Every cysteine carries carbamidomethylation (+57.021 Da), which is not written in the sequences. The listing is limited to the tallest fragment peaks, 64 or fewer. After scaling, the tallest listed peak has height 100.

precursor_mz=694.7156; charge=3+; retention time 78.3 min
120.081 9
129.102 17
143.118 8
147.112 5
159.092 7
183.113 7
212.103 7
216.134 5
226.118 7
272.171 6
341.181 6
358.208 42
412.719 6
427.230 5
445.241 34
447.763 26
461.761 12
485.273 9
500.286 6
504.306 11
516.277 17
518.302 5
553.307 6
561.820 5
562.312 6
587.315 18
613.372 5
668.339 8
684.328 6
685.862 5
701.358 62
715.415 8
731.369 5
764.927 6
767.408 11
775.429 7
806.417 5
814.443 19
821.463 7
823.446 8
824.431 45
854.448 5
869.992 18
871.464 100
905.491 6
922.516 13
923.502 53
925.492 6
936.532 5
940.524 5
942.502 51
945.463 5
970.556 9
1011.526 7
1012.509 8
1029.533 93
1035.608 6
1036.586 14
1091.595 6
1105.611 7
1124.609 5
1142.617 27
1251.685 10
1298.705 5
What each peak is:
- y1, 147.112
- y3, 358.208
- y4, 445.241
- y5, 516.277
- y6, 587.315
- y7, 701.358
- y8, 814.443
- y9, 871.464
- y10, 942.502
- y11, 1029.533
- y12, 1142.617
- y14, 1298.705
- b2, 226.118
- b9, 940.524
- y1-H2O, 129.102
- y3-NH3, 341.181
- y4-H2O, 427.230
- y7-NH3, 684.328
- y11-H2O, 1011.526
- y11-NH3, 1012.509
- y12-H2O, 1124.609
- b6-NH3, 668.339
- b7-NH3, 767.408
- b8-H2O, 823.446
- b8-NH3, 824.431
- b8-NH3^2, 412.719
- b9-H2O, 922.516
- b9-NH3, 923.502
- b9-H2O^2, 461.761
- b10-H2O, 1035.608
- b10-NH3, 1036.586
- b10-H2O^2, 518.302
- b11-H2O^2, 561.820
- b11-NH3^2, 562.312
- b13-NH3, 1251.685
- b16-NH3^2, 775.429
- internal PN, 212.103
- internal SK, 216.134
- internal PFVGV, 500.286
- internal PFVGVL, 613.372
- immonium F, 120.081
Sequences that fit:
1. QPSKPFVGVLSAGINAASPNK (prob. 99%)
Modified residues: none | Theoretical neutral mass: 2081.1269 Da | Precursor error: -0.9 ppm | Explained intensity: 81% | Bonds covered: 13 of 20 | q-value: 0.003 | Cleavage: one end was not made by the enzyme | Residues the ladder does not order: Q1-P2, S3-V7, G8-V9, P19-N20

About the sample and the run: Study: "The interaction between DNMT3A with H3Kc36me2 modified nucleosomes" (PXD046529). The sample under study is from Homo sapiens. Sample details: material: recombinant DNMT3A1 (1-427) in complex with H3Kc36me2 nucleosomes; treatment: EDC/sulfo-NHS cross-linking; extract: gel bands above DNMT3A1 1-427, tryptic digest. Protein cleavage by trypsin. These spectra were measured on Orbitrap Fusion Lumos.